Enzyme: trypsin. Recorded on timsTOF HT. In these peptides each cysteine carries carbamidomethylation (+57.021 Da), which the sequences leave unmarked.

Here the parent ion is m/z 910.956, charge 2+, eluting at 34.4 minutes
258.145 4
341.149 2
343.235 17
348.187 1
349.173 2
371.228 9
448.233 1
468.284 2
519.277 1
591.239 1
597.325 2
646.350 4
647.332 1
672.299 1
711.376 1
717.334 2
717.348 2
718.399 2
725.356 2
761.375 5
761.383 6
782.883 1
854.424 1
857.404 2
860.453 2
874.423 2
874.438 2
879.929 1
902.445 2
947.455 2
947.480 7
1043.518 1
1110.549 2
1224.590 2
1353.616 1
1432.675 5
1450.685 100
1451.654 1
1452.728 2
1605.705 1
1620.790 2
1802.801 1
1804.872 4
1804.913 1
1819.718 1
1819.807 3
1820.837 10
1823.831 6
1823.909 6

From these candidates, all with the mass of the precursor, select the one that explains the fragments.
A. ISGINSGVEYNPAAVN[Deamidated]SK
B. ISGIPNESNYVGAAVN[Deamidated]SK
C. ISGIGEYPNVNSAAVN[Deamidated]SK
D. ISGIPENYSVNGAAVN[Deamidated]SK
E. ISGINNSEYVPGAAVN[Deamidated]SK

D. Compare the matched b and y ions: 8 for A, 13 for B, 8 for C, 19 for D and 9 for E.

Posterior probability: 0.85
Runners-up: ISGIPENYSVN[Deamidated]GAAVNSK (confidence 0.10)
Ion assignments, taking the likeliest candidate: y14 (1450.685); a4 (343.235); b4 (371.228); y10 (947.480); y8 (761.375); y14-H2O (1432.675); b3 (258.145); y12 (1224.590); b8 (874.438); int. PEN (341.149); y16 (1620.790); y9 (860.453); b6 (597.325); y3 (349.173); prec-NH3²⁺ (902.445); b8-NH3 (857.404); y11 (1110.549); y14-NH3²⁺ (717.334); b5 (468.284); y17²⁺ (854.424); b7 (711.376); y4 (448.233); int. PENYS (591.239); y7 (647.332); y5 (519.277); y13 (1353.616); b10-NH3 (1043.518)